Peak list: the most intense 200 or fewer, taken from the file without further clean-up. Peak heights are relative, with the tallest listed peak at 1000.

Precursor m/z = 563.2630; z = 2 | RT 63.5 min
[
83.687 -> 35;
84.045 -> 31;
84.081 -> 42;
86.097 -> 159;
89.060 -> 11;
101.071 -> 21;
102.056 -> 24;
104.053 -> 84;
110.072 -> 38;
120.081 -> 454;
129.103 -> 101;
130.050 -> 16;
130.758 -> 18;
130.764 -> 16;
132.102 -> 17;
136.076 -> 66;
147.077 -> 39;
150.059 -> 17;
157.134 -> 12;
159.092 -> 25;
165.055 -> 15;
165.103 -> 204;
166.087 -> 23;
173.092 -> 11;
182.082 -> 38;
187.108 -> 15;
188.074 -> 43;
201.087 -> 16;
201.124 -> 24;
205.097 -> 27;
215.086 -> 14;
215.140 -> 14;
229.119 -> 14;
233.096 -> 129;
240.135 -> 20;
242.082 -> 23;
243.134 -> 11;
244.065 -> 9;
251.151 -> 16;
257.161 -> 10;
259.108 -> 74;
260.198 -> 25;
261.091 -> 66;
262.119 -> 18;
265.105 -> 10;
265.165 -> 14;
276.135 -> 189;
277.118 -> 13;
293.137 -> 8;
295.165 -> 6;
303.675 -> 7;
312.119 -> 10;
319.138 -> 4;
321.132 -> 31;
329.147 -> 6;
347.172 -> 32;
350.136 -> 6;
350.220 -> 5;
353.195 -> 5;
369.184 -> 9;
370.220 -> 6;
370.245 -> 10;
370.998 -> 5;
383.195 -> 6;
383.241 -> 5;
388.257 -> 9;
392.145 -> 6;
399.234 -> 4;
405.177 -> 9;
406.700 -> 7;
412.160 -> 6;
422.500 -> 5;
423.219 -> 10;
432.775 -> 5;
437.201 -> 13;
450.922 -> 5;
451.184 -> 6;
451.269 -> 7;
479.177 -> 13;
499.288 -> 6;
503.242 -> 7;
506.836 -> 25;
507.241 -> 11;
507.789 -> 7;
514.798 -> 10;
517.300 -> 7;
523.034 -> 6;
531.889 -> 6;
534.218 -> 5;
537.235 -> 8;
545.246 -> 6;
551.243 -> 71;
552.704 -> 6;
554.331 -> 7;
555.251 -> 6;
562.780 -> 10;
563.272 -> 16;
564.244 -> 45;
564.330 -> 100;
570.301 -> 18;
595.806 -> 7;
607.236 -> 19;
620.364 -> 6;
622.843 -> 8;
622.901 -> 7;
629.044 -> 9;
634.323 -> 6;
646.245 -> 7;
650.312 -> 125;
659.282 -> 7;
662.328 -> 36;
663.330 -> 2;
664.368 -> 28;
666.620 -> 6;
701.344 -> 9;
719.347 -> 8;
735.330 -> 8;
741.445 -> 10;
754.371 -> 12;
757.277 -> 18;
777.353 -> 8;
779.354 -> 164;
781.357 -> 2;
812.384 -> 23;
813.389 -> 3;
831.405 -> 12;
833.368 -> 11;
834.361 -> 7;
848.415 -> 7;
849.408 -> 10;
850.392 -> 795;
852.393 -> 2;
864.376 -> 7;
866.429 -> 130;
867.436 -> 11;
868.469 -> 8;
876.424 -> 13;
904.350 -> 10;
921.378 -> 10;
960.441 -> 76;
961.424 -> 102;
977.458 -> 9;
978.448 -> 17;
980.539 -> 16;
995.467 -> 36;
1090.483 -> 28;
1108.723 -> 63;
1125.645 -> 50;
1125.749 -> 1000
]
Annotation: 150.059 [y1 +M]; 437.201 [y3 +RM]; 551.243 [y4 +N]; 650.312 [y5 +V]; 779.354 [y6 +E]; 850.392 [y7 +A]; 978.448 [y8 +Q]; 276.135 [b2 +FQ]; 347.172 [b3 +A]; 423.219 [b7²⁺]; 534.218 [y4-NH3]; 833.368 [y7-NH3]; 960.441 [y8-H2O]; 961.424 [y8-NH3]; 259.108 [b2-NH3]; 173.092 [internal-AE-CO]; 201.087 [internal-AE]; 201.124 [internal-EV-CO]; 229.119 [internal-EV]; 329.147 [internal-QAE]; 370.220 [internal-VNR]; 84.045 [Imm-E-H2O]; 101.071 [Imm-Q]; 102.056 [Imm-E]; 104.053 [Imm-M]; 120.081 [Imm-F]
ID: FQAEVNRMM 99%
PTMs: none
Monoisotopic mass: 1124.5107 Da
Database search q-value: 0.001
Source protein: Endoplasmin (HSP90B1, P14625)
Protein positions: 78-86
Observed mass: 1124.511 Da
Order taken from the database: none
Another precursor seems to contribute: MESDFEQKL/2 at m/z 563.76, with 132.102 [y1]; 260.198 [y2]; 261.091 [b2]; 388.257 [y3]; 517.300 [y4]; 664.368 [y5]; 866.429 [y7]; 995.467 [y8]

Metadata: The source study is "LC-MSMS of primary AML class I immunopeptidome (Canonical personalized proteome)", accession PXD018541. The sample comes from Homo sapiens. Recorded for this sample: material: xenograft tumor from NSG mouse; clinical group: acute myeloid leukemia; extract: MHC class I peptides. No digest: the peptides were measured without adding a protease. Analysis was carried out on Q Exactive HF.